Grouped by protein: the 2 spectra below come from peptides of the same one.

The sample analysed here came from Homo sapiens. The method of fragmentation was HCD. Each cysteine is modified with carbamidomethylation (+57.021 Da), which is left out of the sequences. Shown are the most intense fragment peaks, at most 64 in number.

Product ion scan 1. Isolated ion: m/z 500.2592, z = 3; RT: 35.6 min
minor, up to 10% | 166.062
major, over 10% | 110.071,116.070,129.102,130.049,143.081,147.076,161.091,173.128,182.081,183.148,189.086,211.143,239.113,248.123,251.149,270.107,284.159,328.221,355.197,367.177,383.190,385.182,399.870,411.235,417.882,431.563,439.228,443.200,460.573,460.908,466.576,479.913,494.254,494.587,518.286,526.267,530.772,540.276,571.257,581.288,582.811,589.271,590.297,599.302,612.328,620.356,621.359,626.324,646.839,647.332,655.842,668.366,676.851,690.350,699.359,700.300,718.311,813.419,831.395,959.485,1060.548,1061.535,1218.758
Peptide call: TSLHTKLEGFHTQ (prob. 0.99)
What each peak is:
  110.071 immonium H
  130.049 y1-NH3
  147.076 y1
  161.091 a2
  189.086 b2
  239.113 internal HT
  248.123 y2
  251.149 internal LH
  284.159 b3-H2O
  385.182 y3
  399.870 y10 3+
  411.235 a4
  439.228 b4
  443.200 internal GFHT
  466.576 y12 3+
  494.254 p-H2O 3+
  494.587 p-NH3 3+
  530.772 y9 2+
  540.276 b5
  571.257 y5-H2O
  589.271 y5
  590.297 y10-H2O 2+
  599.302 y10 2+
  626.324 b11 2+
  646.839 y11-H2O 2+
  647.332 y11-NH3 2+
  655.842 y11 2+
  668.366 b6
  676.851 b12 2+
  690.350 y12-H2O 2+
  699.359 y12 2+
  700.300 y6-H2O
  718.311 y6
  831.395 y7
  959.485 y8
  1060.548 y9

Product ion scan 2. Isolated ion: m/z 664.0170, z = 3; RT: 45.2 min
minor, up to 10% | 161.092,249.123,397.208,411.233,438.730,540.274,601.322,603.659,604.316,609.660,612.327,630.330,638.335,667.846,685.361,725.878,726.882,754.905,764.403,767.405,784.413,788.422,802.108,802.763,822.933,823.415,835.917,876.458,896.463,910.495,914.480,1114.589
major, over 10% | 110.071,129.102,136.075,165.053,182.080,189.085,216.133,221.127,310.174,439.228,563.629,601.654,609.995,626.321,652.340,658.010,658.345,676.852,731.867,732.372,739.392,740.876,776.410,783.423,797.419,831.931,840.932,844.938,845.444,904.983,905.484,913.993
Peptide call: TSLHTKLEGFHTQISKY (prob. 0.99)
What each peak is:
  110.071 immonium H
  136.075 immonium Y
  161.092 a2
  182.080 y1
  189.085 b2
  216.133 internal SK
  310.174 y2
  397.208 y3
  411.233 a4
  438.730 y7 2+
  439.228 b4
  540.274 b5
  563.629 y14 3+
  601.322 y15 3+
  601.654 y15 3+ isotope
  626.321 b11 2+
  630.330 y16 3+
  658.010 p-H2O 3+
  658.345 p-NH3 3+
  667.846 b12-H2O 2+
  676.852 b12 2+
  725.878 y12 2+
  731.867 b13-H2O 2+
  732.372 b13-NH3 2+
  739.392 y6
  740.876 b13 2+
  767.405 y13-H2O 2+
  776.410 y13 2+
  788.422 b14-H2O 2+
  797.419 b14 2+
  831.931 b15-H2O 2+
  840.932 b15 2+
  844.938 y14 2+
  845.444 y14 2+ isotope
  876.458 y7
  896.463 b16-NH3 2+
  904.983 b16 2+
  905.484 b16 2+ isotope
  910.495 b8
  1114.589 b10

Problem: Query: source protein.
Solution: Proteasome activator complex subunit 1 (PSME1, Q06323).

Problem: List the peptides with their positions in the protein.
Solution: TSLHTKLEGFHTQ (161-173), TSLHTKLEGFHTQISKY (161-177).

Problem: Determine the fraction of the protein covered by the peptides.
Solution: 17 of 249 residues (7%).